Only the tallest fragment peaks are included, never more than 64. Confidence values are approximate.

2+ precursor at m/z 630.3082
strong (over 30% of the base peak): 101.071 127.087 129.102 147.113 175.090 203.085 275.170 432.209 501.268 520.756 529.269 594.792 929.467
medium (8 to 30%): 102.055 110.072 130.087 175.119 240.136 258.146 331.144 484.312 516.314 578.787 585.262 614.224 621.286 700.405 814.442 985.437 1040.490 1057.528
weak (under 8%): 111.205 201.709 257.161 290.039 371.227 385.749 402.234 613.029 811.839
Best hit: AMQN[Deamidated]NAKPEQK
Conf.: high
Also possible: nothing close
Elemental formula: C51H86N16O19S; Calculated monoisotopic mass: 1258.5976 Da; Precursor error: +3.4 ppm; From protein: Proteasomal ubiquitin receptor ADRM1 (ADRM1, Q16186)
Fragment matches:
  101.071 Imm-Q
  102.055 Imm-E
  129.102 y1-H2O
  130.087 y1-NH3
  147.113 y1
  175.090 a2
  203.085 b2
  257.161 y2-H2O
  258.146 y2-NH3
  275.170 y2
  331.144 b3
  501.268 y4
  520.756 y9-NH3^2
  529.269 y9^2
  594.792 y10^2
  614.224 b6-NH3
  700.405 y6
  814.442 y7
  929.467 y8
  985.437 b9
  1057.528 y9

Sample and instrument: The specimen is from Homo sapiens. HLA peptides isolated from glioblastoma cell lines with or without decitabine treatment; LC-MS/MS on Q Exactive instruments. Experimental condition: material: glioblastoma cell line cells. MS2 fragmentation method: HCD.